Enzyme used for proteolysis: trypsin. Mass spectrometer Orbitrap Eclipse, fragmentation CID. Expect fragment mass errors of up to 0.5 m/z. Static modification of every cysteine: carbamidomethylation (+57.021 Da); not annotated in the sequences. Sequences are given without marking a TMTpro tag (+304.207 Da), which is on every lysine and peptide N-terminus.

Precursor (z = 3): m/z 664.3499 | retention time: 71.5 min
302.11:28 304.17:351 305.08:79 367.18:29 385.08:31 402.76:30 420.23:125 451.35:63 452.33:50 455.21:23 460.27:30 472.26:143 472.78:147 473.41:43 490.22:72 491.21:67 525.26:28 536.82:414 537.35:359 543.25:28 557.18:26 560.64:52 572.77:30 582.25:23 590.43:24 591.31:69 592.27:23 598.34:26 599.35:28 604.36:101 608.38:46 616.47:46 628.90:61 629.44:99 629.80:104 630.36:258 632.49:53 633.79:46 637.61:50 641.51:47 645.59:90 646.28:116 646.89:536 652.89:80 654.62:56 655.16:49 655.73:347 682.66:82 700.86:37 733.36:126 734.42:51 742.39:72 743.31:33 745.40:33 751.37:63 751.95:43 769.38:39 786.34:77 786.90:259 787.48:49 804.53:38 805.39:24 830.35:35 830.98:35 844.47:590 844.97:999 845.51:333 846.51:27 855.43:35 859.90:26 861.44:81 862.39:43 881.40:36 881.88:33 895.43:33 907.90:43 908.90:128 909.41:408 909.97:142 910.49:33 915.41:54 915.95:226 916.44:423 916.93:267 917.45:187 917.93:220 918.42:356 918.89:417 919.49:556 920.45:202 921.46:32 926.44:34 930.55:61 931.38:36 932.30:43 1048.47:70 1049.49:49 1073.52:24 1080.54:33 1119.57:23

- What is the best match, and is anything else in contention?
  DALEADEALLRGEER
Certainty: 99%

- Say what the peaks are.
  304.17: y2
420.23: b1
472.26: y8^2 or y4-H2O
490.22: y4
536.82: y9^2
604.36: b3
629.80: y11^2
646.28: y5
733.36: b4
734.42: b4 13C
786.90: y14^2
804.53: b5
805.39: b5 13C
844.47: b13^2
909.41: b14^2
919.49: b6
920.45: b6 13C
1048.47: b7
1049.49: b7 13C
1119.57: b8

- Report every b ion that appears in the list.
  b1, b3, b4, b5, b6, b7, b8, b13 and b14.